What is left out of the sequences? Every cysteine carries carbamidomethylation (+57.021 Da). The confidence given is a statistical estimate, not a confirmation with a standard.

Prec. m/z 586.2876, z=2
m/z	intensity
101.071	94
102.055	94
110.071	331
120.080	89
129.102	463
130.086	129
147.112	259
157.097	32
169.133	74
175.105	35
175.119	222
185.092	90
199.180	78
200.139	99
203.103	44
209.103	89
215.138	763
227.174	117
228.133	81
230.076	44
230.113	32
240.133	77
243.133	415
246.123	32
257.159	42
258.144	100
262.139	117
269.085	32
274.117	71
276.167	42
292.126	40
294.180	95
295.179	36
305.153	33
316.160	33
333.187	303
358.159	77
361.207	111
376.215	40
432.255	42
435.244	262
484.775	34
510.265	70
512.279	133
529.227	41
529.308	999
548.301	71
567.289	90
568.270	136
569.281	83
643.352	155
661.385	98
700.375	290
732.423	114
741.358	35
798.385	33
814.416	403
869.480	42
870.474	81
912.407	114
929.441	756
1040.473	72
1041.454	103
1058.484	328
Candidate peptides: {"IEDNGNPVGTR": "99%"}
Modifications: none
Elemental formula: C47H78N16O19
Monoisotopic mass: 1170.5629 Da
Matched intensity: 64%
Bond coverage: 10 of 10
Neutral mass: 1170.561 Da
Order not fixed by the main ion series: none
Annotation: {"immonium E": 102.06, "internal VG-CO": 129.10, "internal VG": 157.10, "y1": 175.12, "a2": 215.14, "internal DN": 230.08, "internal VGT-H2O": 240.13, "b2": 243.13, "internal VGT": 258.14, "y2": 276.17, "y3-NH3": 316.16, "y3": 333.19, "b3": 358.16, "y4": 432.26, "y5-NH3": 512.28, "b5": 529.23, "y5": 529.31, "y6": 643.35, "y7": 700.38, "y8": 814.42, "y9-NH3": 912.41, "y9": 929.44, "y10-H2O": 1040.47, "y10-NH3": 1041.45, "y10": 1058.48}

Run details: Sample: Homo sapiens. The sample: run type: fraction series; strain: MHCC97H; material: cells; health: hepatocellular carcinoma; method: Q Exactive, data-dependent LC-MS/MS. Peptides were fragmented with HCD.